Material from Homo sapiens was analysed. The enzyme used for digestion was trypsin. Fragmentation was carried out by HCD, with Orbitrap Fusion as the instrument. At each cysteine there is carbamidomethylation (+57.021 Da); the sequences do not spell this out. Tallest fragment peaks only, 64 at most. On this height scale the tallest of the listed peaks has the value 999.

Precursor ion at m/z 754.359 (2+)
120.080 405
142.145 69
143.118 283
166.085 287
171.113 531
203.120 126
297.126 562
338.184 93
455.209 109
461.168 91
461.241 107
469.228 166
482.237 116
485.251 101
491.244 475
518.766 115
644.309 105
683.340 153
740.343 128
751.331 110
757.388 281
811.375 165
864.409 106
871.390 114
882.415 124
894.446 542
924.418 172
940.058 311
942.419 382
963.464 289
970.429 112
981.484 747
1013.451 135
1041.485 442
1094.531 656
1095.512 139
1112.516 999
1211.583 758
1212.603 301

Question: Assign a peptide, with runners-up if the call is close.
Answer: VAACELLHSMVMF (prob. 99%)

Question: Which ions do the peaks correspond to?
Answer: imm. F = 120.080; a2+ = 143.118; y1+ = 166.085; b2+ = 171.113; y2+ = 297.126; int LHS = 338.184; int HSMV = 455.209; b9-H2O++ = 482.237; b9++ = 491.244; b6+ = 644.309; y6+ = 751.331; b7+ = 757.388; y7+ = 864.409; b8+ = 894.446; b9-H2O+ = 963.464; b9+ = 981.484; b10-H2O+ = 1094.531; b10+ = 1112.516; b11+ = 1211.583

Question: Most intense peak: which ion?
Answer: m/z 1112.516 is assigned as b10+, that is, the first 10 residues (VAACELLHSM), charge 1+.